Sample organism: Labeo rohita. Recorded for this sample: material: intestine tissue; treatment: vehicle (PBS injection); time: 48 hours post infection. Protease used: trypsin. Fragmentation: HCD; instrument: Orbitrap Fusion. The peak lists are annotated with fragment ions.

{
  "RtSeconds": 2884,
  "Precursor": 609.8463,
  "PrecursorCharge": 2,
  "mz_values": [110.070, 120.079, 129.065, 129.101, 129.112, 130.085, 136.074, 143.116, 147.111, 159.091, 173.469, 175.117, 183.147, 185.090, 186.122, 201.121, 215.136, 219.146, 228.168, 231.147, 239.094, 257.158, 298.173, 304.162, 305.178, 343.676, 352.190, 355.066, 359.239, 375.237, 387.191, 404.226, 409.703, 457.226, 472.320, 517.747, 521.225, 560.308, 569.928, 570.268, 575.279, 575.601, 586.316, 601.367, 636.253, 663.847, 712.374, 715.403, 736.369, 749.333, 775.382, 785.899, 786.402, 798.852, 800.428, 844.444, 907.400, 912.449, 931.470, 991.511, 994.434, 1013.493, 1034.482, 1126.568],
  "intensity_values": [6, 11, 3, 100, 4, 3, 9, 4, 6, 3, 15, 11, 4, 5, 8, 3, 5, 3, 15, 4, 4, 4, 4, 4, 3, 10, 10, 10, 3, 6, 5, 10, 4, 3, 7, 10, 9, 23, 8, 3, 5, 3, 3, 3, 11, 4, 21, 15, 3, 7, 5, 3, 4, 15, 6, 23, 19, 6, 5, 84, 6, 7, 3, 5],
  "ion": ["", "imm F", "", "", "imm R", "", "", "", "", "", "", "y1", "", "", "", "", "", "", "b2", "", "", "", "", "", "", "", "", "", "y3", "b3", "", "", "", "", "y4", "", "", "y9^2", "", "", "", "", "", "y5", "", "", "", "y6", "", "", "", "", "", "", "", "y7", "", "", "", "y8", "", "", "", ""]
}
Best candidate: VKFENEIAIR
Chance of being right: 0.99
Modifications: none
Monoisotopic mass: 1217.6768 Da
Error: +1.0 ppm
Share of listed intensity explained: 33%
Backbone bonds with an ion: 8 of 9
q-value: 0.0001
Order taken from the database: A8-I9